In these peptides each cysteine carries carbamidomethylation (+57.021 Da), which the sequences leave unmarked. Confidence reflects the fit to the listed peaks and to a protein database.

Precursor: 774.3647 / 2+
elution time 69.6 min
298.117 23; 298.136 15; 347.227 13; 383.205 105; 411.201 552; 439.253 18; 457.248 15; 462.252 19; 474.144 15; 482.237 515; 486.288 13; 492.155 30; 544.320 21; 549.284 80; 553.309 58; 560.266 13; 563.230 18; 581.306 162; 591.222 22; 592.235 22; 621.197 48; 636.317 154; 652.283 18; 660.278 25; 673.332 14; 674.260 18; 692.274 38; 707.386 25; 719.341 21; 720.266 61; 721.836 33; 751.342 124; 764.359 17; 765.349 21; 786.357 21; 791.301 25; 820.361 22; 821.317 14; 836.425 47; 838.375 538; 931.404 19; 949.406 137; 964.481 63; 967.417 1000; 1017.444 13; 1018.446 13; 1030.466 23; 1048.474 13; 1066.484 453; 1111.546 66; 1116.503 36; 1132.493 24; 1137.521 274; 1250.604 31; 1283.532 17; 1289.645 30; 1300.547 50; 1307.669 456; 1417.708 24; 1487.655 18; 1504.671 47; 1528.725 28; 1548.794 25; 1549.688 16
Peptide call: [Gln->pyro-Glu]-QWIAVESDSSDVTK (secure)
Calculated monoisotopic mass: 1546.7151 Da
Precursor mass error: -0.2 ppm
Backbone bonds with an ion: 10 of 13
Order taken from the database: Q1-W2, V12-K14
Fragment annotation: 967.417 -> y9; 411.201 -> b3; 838.375 -> y8; 482.237 -> b4; 1066.484 -> y10; 1137.521 -> y11; 581.306 -> b5; 636.317 -> y6; 949.406 -> y9-H2O; 751.342 -> y7; 383.205 -> a3; 549.284 -> y5; 553.309 -> a5; 1250.604 -> y12; 298.117 -> b2; 820.361 -> y8-H2O; 765.349 -> prec-H2O(2+); 462.252 -> y4; 1283.532 -> b12-NH3; 347.227 -> y3; 1048.474 -> y10-H2O

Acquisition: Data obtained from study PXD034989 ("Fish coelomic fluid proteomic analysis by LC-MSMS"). The proteins were cleaved with trypsin. The mass spectrometer used for acquisition was timsTOF Pro.